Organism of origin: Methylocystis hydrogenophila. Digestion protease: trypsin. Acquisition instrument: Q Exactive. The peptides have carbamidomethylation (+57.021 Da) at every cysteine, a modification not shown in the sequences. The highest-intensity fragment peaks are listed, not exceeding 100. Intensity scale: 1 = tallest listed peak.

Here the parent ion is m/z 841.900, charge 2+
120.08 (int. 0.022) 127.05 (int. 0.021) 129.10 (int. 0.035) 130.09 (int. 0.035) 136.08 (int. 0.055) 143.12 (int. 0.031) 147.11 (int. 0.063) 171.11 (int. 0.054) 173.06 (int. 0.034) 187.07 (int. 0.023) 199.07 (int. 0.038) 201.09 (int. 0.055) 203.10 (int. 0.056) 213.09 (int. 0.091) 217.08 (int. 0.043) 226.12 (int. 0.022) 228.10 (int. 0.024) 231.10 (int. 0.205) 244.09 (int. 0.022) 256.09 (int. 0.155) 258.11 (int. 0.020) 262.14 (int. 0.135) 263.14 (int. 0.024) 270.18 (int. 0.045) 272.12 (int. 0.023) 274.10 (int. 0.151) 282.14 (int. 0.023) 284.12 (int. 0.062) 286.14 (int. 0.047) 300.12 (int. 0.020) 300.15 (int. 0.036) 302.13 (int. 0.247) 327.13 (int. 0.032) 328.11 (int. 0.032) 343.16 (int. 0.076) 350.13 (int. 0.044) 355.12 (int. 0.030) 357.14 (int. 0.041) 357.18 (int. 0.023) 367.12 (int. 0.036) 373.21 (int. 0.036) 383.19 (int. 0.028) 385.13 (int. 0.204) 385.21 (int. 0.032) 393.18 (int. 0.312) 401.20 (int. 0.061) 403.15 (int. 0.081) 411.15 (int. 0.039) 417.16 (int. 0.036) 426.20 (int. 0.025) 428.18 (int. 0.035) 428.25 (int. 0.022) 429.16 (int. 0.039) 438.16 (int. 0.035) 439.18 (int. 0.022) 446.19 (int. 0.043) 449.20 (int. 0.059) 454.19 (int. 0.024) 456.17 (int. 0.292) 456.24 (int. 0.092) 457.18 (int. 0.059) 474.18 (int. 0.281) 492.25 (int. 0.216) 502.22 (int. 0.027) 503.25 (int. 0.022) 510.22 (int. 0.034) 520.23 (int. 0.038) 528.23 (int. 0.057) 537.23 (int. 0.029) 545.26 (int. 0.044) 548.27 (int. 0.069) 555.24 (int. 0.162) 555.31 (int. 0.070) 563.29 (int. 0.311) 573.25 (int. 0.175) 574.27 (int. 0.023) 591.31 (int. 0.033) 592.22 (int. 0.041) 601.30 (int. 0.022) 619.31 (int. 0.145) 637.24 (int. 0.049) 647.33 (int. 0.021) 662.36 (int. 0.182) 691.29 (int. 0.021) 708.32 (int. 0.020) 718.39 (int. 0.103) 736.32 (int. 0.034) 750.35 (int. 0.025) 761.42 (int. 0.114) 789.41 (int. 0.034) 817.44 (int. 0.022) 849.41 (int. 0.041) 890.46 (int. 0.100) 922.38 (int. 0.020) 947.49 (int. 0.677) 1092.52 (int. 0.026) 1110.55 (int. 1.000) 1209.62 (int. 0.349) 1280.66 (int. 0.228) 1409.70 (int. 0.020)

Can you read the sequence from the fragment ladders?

The precursor has m/z 841.900 and charge 2+, which gives a neutral mass of 1681.785 Da.

y series from the C-terminal end, starting value H2O + H+ (19.018):
y1 147.11: +128.09 = K
y2 262.14: +115.03 = D
y3 393.18: +131.04 = M
y4 492.25: +99.07 = V
y5 563.29: +71.04 = A
y6 662.36: +99.07 = V
y7 761.42: +99.06 = V
y8 890.46: +129.04 = E
y9 947.49: +57.03 = G
y10 1110.55: +163.06 = Y
y11 1209.62: +99.07 = V
y12 1280.66: +71.04 = A
y13 1409.70: +129.04 = E
End of the y ladder to MH+: 273.09 = a mass that would fit S + W

The b series is read from the N-terminus and starts from a proton (1.007):
b2 173.06: +172.05 = a mass that would fit D + G
b3 274.10: +101.04 = T
b4 403.15: +129.05 = E
b5 474.18: +71.03 = A
b6 573.25: +99.07 = V
b7 736.32: +163.07 = Y
b 922.38: +186.06 = a mass that would fit W, or A + D, or E + G

Sequence with mass gaps: {172.05}TEAVYGEVVAVMDK.

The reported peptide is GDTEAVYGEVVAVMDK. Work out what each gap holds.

The gap of 172.05 is GD, calculated 172.048.
Its calculated mass is 1681.787 Da, and the precursor gives 1681.785.

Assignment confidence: almost certain, 99%
Ions assigned: y10 = 1110.55, y9 = 947.49, y11 = 1209.62, y3 = 393.18, y5 = 563.29, b5-H2O = 456.17, b5 = 474.18, int TEA = 302.13, y12 = 1280.66, y4 = 492.25, int TE = 231.10, b4-H2O = 385.13, y6 = 662.36, b6 = 573.25, b6-H2O = 555.24, b3-H2O = 256.09, b3 = 274.10, y2 = 262.14, y7 = 761.42, y8 = 890.46, int TE-H2O = 213.09, b4 = 403.15, y1 = 147.11, int TEA-H2O = 284.12, int TEAV = 401.20, int VYGE = 449.20, int TE-CO = 203.10, imm(Y) = 136.08, int EA = 201.09, int AV = 171.11, int GEV = 286.14, int VVA = 270.18, int YGE = 350.13, a6 = 545.26, a5 = 446.19, int DT = 217.08, int DT-H2O = 199.07, int EAV = 300.15, int DTEA = 417.16, y1-H2O = 129.10, y1-NH3 = 130.09, b2 = 173.06, b7 = 736.32, int GEVV = 385.21, int AV-CO = 143.12, int VY = 263.14, int EAV-H2O = 282.14, int GE = 187.07, b9 = 922.38, y13 = 1409.70, a7 = 708.32